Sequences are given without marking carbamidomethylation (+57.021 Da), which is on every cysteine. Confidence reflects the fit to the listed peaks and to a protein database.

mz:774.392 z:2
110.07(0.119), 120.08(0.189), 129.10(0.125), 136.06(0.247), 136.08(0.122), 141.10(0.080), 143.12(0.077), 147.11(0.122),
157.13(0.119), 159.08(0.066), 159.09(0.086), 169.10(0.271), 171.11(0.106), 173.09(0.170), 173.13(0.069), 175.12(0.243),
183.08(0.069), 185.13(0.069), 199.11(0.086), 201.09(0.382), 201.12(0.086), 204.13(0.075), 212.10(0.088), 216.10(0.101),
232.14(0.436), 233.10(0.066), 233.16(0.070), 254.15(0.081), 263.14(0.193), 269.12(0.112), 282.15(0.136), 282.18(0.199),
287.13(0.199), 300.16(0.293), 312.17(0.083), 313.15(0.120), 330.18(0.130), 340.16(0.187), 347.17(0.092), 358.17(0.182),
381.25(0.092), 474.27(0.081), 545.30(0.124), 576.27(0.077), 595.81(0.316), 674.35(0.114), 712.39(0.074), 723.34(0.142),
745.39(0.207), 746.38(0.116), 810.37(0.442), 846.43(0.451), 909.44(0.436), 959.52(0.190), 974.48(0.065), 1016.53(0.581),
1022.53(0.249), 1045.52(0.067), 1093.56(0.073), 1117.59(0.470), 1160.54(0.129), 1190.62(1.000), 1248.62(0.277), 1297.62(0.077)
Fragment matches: y1 = 175.12; y4 = 474.27; y5 = 545.30; y6 = 674.35; y7 = 745.39; y8 = 846.43; y9 = 959.52; y10 = 1016.53; y11 = 1117.59; y12 = 1248.62; b2 = 201.09; b3 = 300.16; y2-NH3 = 287.13; b2-H2O = 183.08; b3-H2O = 282.15; a2 = 173.09
Potential peptides:
  EAVMTGLTAEAAVER (prob. 99%)
Mods: none
Chemical formula: C64H110N18O24S
Monoisotopic mass: 1546.7661 Da
Explained intensity: 34%
Protein: phosphoenolpyruvate--protein phosphotransferase (ptsP, A0ABX6EKM0)
Position in protein: 268-282

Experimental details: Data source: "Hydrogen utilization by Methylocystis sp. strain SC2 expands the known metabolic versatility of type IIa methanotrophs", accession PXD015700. In terms of species, the sample is from Methylocystis hydrogenophila. Experimental condition: strain: SC2; material: cells. Peptides were generated by digestion with trypsin. MS instrument: Q Exactive.